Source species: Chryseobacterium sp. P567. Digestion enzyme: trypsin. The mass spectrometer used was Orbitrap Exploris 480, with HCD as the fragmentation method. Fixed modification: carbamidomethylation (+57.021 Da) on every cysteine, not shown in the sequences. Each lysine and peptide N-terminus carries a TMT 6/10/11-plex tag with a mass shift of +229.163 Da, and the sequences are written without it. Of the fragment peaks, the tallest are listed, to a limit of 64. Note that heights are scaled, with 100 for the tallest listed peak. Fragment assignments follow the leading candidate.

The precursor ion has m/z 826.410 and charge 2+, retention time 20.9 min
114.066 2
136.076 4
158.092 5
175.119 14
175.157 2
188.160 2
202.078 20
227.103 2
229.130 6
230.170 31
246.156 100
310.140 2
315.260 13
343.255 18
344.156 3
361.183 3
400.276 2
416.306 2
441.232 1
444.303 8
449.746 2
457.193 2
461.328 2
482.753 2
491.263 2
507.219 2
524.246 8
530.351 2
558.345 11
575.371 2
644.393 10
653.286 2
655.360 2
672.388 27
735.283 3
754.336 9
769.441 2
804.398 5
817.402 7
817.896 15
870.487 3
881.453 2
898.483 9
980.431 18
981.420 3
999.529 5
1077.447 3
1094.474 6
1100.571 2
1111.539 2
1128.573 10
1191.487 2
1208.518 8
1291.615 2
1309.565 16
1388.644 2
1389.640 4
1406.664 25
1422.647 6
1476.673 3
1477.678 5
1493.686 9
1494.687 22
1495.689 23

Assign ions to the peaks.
[(136.076, "imm(Y)"), (158.092, "y1-NH3"), (175.119, "y1"), (227.103, "internal PE"), (229.130, "y2-NH3"), (230.170, "intact tag"), (246.156, "y2"), (315.260, "a1"), (343.255, "b1"), (344.156, "y3-NH3"), (361.183, "y3"), (416.306, "a2"), (444.303, "b2"), (457.193, "internal PETE"), (507.219, "y4-NH3"), (524.246, "y4"), (530.351, "a3"), (558.345, "b3"), (644.393, "a4"), (653.286, "y5"), (655.360, "b4-NH3"), (672.388, "b4"), (735.283, "internal PETEYD"), (754.336, "y6"), (769.441, "b5"), (817.402, "prec-H2O++"), (817.896, "prec-NH3++"), (870.487, "a6"), (881.453, "b6-NH3"), (898.483, "b6"), (980.431, "y8"), (999.529, "b7"), (1077.447, "y9-NH3"), (1094.474, "y9"), (1100.571, "a8"), (1111.539, "b8-NH3"), (1128.573, "b8"), (1191.487, "y10-NH3"), (1208.518, "y10"), (1309.565, "y11"), (1388.644, "b10-H2O"), (1389.640, "b10-NH3"), (1406.664, "b10")]

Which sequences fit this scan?
LTNNPETEYDAR - 99%

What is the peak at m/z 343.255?
The ion observed at m/z 343.255 is b1. It represents the first residue (L), charge 1+.

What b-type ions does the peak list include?
b1, b2, b3, b4, b5, b6, b7, b8 and b10.

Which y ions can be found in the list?
y1, y2, y3, y4, y5, y6, y8, y9, y10 and y11.

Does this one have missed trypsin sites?
None.